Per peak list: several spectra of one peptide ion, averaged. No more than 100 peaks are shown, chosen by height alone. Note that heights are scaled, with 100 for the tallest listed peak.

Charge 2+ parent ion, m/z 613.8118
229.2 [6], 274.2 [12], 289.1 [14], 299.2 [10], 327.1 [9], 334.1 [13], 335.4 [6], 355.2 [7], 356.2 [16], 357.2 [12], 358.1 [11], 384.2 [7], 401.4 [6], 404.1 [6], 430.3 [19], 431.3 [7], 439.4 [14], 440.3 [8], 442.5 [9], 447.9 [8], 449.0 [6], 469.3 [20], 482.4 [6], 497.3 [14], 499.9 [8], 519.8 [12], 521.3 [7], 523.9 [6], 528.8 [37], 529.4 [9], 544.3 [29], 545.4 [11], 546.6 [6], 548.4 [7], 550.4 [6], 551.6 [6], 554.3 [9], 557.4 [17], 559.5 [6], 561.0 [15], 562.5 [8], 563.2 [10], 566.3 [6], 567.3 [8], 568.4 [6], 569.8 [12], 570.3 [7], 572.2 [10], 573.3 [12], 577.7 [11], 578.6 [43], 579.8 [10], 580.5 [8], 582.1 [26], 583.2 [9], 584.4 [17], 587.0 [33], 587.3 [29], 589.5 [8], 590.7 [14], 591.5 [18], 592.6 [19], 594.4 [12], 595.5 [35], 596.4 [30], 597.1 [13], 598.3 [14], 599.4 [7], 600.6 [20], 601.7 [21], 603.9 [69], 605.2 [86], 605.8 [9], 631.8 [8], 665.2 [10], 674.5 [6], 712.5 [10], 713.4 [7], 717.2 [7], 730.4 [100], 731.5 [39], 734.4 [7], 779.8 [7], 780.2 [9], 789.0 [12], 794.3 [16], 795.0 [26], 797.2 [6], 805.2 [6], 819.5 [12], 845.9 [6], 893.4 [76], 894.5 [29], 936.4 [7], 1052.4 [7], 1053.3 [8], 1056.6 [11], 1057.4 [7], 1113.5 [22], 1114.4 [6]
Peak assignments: 274.2 = y2, 430.3 = y4, 544.3 = y5, 730.4 = y7, 893.4 = y8, 1056.6 = y9, 528.8 = y9++, 1113.5 = y10, 557.4 = y10++, 334.1 = b3, 497.3 = b4, 797.2 = b7, 1052.4 = b10, 355.2 = y3-H2O, 356.2 = y3-NH3, 598.3 = y6-NH3, 665.2 = b6-H2O, 936.4 = b9-NH3, 469.3 = a4, 605.2 = prec-H2O++, 431.3 = y4 isotope, 545.4 = y5 isotope, 599.4 = y6-NH3 isotope, 731.5 = y7 isotope, 894.5 = y8 isotope, 1057.4 = y9 isotope, 1114.4 = y10 isotope
Candidate: IGYYDANGVVR
Match probability: 0.99
Alternatives: none
PTMs: none
Elemental formula: C55H83N15O17
Theoretical neutral mass: 1225.6091 Da
Bonds covered: 8 of 10
Protein's organism: Schizosaccharomyces pombe

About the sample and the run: This one is from Schizosaccharomyces pombe. Fragmentation method: CID. Fragments were measured at unit resolution, so match them within 0.5 m/z.